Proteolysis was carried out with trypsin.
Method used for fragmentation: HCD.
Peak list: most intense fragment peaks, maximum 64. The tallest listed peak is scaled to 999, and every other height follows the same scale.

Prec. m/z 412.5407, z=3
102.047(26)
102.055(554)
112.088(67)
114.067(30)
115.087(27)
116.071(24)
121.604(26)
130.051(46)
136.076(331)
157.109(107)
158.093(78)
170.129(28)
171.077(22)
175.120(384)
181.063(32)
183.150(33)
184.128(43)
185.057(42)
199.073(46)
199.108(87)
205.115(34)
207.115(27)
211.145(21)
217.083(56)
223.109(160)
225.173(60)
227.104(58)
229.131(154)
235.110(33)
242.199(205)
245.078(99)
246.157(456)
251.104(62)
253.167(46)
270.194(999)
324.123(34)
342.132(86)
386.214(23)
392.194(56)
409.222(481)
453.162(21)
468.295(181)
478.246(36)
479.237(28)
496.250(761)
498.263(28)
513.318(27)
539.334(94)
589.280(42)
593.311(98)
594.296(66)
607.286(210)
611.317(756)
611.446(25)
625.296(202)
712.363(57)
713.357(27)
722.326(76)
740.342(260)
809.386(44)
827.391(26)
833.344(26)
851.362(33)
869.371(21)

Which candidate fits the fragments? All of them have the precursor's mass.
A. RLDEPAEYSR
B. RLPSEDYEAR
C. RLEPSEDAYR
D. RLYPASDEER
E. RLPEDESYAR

(E)
b and y ions matched in the spectrum: 4 for A, 5 for B, 6 for C, 2 for D and 11 for E.

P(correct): 0.99
Annotation: E immonium 102.055, R-NH3 immonium 112.088, Y immonium 136.076, y1-H2O 157.109, y1-NH3 158.093, y1 175.120, int. LP-CO 183.150, b3^2 184.128, int. ES-H2O 199.073, int. PE-CO 199.108, y3^2 205.115, int. YA-CO 207.115, int. LP 211.145, int. ES 217.083, int. SY-CO 223.109, int. PE 227.104, y2-NH3 229.131, int. YA 235.110, a2 242.199, int. ED 245.078, y2 246.157, int. SY 251.104, b2-NH3 253.167, b2 270.194, int. PED-H2O 324.123, int. PED 342.132, y3-NH3 392.194, y3 409.222, y4-H2O 478.246, y4 496.250, b5-H2O 593.311, b5-NH3 594.296, y5-H2O 607.286, b5 611.317, y5 625.296, b7-H2O 809.386, b7 827.391, y7-H2O 851.362, y7 869.371